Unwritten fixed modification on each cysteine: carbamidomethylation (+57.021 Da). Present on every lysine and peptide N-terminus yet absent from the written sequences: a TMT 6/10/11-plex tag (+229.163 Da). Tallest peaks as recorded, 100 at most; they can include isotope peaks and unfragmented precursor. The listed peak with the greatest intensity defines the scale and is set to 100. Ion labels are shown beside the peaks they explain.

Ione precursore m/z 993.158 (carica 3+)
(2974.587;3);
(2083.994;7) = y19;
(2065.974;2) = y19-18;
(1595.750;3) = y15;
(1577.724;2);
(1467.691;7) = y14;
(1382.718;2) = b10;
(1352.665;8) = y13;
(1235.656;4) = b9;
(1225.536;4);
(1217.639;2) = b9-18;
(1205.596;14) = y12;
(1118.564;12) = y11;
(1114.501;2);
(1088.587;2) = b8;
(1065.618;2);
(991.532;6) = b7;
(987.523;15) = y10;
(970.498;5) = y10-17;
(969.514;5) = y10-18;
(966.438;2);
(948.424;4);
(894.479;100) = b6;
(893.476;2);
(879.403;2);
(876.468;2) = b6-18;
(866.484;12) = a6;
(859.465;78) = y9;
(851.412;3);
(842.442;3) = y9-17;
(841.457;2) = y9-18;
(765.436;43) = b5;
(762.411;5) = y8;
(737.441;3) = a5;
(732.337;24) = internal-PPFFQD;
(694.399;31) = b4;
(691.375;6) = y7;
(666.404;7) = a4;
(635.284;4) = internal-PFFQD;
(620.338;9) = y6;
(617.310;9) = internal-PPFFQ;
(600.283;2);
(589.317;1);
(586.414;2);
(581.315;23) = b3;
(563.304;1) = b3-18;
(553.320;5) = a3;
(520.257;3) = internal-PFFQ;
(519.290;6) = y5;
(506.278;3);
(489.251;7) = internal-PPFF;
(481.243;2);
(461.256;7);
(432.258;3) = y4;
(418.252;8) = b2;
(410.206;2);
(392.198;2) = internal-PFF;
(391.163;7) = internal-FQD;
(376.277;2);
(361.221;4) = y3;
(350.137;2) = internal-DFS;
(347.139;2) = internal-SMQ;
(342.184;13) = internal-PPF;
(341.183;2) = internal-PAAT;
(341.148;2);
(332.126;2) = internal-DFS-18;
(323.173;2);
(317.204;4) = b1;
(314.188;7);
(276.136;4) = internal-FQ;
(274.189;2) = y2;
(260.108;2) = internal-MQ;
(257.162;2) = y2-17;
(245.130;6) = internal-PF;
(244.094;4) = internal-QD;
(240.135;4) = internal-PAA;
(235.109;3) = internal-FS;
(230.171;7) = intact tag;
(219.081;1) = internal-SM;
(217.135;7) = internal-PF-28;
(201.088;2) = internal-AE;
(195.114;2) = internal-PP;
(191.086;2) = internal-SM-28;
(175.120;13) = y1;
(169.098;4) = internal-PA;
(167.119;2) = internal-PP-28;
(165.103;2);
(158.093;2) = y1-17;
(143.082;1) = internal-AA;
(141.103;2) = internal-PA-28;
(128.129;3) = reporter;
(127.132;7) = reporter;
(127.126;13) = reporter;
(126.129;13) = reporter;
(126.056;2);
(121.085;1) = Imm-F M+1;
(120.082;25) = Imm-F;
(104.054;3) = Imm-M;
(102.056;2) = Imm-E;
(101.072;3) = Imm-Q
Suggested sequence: STYIAEPPFFQDFSMQPAATSASVR (confident)
Matched intensity: 92% | Bonds covered: 24 of 24 | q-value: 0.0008 | From protein: Aconitate hydratase (acnA, Q0K8F1) | Organism: Cupriavidus necator | Observed mass: 2976.452 Da | Residues whose order the peaks leave open: none

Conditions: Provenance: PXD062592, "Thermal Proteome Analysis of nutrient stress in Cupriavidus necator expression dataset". Sample from Cupriavidus necator H16. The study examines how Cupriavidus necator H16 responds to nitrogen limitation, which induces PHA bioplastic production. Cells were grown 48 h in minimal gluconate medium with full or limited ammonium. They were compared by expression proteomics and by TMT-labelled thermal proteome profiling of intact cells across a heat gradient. Proteolytic enzyme: trypsin. Run on Q Exactive. The software merged each recognised isotope cluster into one peak at charge 1.